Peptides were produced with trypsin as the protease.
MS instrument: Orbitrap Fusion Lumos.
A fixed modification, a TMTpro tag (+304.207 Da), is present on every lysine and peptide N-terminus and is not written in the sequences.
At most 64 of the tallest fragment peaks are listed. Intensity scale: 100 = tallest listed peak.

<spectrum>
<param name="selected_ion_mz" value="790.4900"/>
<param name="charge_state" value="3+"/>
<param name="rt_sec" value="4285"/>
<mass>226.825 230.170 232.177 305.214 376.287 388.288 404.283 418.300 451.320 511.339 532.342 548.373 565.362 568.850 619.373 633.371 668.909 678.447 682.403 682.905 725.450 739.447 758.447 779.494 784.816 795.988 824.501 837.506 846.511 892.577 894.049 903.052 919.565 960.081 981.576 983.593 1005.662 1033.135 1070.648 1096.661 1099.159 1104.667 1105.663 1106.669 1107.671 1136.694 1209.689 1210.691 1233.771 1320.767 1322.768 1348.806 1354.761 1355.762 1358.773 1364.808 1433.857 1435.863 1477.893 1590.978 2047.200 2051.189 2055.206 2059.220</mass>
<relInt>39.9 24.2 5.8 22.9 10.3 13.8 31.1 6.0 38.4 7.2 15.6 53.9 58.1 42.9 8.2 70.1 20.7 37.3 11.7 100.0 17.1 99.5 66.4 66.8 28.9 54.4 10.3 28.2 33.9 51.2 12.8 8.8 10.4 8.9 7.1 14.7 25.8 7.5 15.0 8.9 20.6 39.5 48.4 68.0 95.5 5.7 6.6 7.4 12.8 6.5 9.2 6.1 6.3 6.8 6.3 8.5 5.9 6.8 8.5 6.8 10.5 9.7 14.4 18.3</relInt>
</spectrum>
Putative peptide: VQGKDEVILTLNK
Confidence: 99%
Other candidates: none in contention
Molecular formula: C88[13C]21H188N20[15N]6O30 | Precursor mass error: -1.2 ppm | Intensity explained: 57% | Bonds covered: 11 of 12 | Precursor neutral mass: 2368.448 Da
Ion assignments: y1 at 451.32 | y2 at 565.36 | y3 at 678.45 | y4 at 779.49 | y5 at 892.58 | y6 at 1005.66 | y8 at 1233.77 | y9 at 1348.81 | y11++ at 919.57 | y12++ at 983.59 | b1 at 404.28 | b2 at 532.34 | b4++ at 511.34 | b5 at 1136.69 | b5++ at 568.85 | b6++ at 633.37 | b7 at 1364.81 | b7++ at 682.91 | b8 at 1477.89 | b8++ at 739.45 | b9 at 1590.98 | b9++ at 795.99 | b10++ at 846.51 | b11++ at 903.05 | b12++ at 960.08 | b10-H2O++ at 837.51 | b11-H2O++ at 894.05 | a1 at 376.29 | prec-NH3+++ at 784.82 | cleaved tag at 305.21